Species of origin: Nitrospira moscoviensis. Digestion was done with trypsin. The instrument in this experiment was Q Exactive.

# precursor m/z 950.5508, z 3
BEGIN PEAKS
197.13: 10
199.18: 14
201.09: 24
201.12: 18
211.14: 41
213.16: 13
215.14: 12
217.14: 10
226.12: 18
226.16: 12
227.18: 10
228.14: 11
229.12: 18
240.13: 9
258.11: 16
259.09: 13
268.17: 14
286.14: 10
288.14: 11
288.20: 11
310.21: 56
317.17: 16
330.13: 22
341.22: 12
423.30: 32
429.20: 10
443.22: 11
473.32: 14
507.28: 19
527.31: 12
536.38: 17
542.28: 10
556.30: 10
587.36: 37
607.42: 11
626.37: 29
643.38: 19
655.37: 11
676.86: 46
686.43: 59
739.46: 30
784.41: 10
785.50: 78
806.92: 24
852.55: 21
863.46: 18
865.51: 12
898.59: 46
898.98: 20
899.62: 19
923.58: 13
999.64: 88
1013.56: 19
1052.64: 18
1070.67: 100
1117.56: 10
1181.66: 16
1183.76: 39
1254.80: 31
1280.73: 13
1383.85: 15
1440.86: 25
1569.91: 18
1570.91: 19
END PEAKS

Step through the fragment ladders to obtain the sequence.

A neutral mass of 2848.631 Da follows from the precursor at m/z 950.5508 with charge 3+.

The y series is read from the C-terminus and starts from water plus a proton (19.018):
y2 288.20: +269.18 = perhaps L/I + R (order unknown)
y ion 473.32: +185.12 = perhaps G + K (order unknown)
y ion 587.36: +114.04 = N
y ion 686.43: +99.07 = V
y ion 785.50: +99.07 = V
y ion 898.59: +113.09 = L/I
y ion 999.64: +101.05 = T
y ion 1070.67: +71.03 = A
y ion 1183.76: +113.09 = L/I
y ion 1254.80: +71.04 = A
y ion 1383.85: +129.05 = E
y ion 1440.86: +57.01 = G
y ion 1569.91: +129.05 = E
How far from the last y ion to MH+? 1279.73 = an open gap

We read the b series from the N-terminus, starting from a proton (1.007):
b ion 317.17: +316.16 = an open gap
b ion 527.31: +210.14 = perhaps L/I + P (order unknown)
b ion 626.37: +99.06 = V
b ion 739.46: +113.09 = L/I
b ion 852.55: +113.09 = L/I
b ion 923.58: +71.03 = A
b ion 1052.64: +129.06 = E
b ion 1181.66: +129.02 = E
b ion 1280.73: +99.07 = V

These steps get as far as <316.16><210.14>VLLAEEVEGEALATLVVN<185.12><269.18>, leaving the gaps open. L is written for L/I.

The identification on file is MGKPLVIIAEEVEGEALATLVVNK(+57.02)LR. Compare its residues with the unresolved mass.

316.16: MGK, 316.157 by calculation
210.14: PL, 210.137 by calculation
185.12: K(+57.02), 185.116 by calculation
269.18: LR, 269.185 by calculation
Whole peptide: calculated 2848.610 Da, measured 2848.631.

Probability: 90%
Marked peaks:
197.13  internal-TL-H2O
199.18  internal-II-CO
201.09  internal-AE
201.12  internal-EV-CO
211.14  internal-PL
213.16  internal-LV
215.14  internal-TL
226.16  internal-KP
227.18  internal-II
229.12  internal-EV
258.11  internal-GEA
259.09  internal-EE
286.14  internal-VEG
288.20  y2
310.21  internal-PLV
317.17  b3
330.13  internal-AEE
423.30  internal-PLVI
429.20  internal-AEEV
443.22  internal-IAEE
473.32  y3
527.31  b5
536.38  internal-PLVII
587.36  y4
607.42  internal-PLVIIA
626.37  b6
686.43  y5
739.46  b7
785.50  y6
852.55  b8
898.59  y7
923.58  b9
999.64  y8
1052.64  b10
1070.67  y9
1181.66  b11
1183.76  y10
1254.80  y11
1280.73  b12
1383.85  y12
1440.86  y13
1569.91  y14
1570.91  y14 isotope